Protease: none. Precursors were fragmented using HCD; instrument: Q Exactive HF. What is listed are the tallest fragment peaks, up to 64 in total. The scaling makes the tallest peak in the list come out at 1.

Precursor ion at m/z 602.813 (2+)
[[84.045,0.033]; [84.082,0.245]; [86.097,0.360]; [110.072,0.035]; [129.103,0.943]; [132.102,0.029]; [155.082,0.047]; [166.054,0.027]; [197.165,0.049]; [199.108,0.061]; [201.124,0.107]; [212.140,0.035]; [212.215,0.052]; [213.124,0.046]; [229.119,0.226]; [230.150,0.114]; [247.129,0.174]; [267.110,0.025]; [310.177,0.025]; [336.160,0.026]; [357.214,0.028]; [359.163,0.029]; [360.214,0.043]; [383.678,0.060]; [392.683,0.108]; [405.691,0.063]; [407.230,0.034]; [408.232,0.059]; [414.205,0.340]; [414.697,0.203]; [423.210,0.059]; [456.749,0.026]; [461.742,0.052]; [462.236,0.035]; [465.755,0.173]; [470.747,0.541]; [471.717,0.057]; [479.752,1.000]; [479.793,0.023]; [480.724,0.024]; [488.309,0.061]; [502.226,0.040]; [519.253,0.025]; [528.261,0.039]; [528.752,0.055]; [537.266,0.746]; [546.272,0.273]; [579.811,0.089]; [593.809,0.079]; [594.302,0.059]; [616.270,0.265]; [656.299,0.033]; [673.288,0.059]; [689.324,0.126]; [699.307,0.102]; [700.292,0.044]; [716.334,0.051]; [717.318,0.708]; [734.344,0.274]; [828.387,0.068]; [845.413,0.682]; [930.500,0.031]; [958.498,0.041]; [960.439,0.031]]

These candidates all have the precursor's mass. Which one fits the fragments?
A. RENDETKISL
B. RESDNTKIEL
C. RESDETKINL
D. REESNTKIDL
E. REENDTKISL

D, namely REESNTKIDL.

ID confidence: confident, 99%
Fragment matches: 84.045 = imm(E-H2O), 84.082 = imm(K-NH3), 86.097 = imm(L/I), 132.102 = y1, 212.140 = internal-TK-H2O, 229.119 = y2-H2O, 230.150 = internal-TK, 247.129 = y2, 357.214 = internal-KID, 359.163 = b6++, 360.214 = y3, 414.205 = b7-H2O++, 414.697 = b7-NH3++, 423.210 = b7++, 470.747 = b8-H2O++, 479.752 = b8++, 488.309 = y4, 502.226 = b4, 528.261 = b9-H2O++, 528.752 = b9-NH3++, 537.266 = b9++, 593.809 = p-H2O++, 594.302 = p-NH3++, 616.270 = b5, 689.324 = a6, 699.307 = b6-H2O, 700.292 = b6-NH3, 717.318 = b6, 828.387 = b7-NH3, 845.413 = b7, 930.500 = a8, 958.498 = b8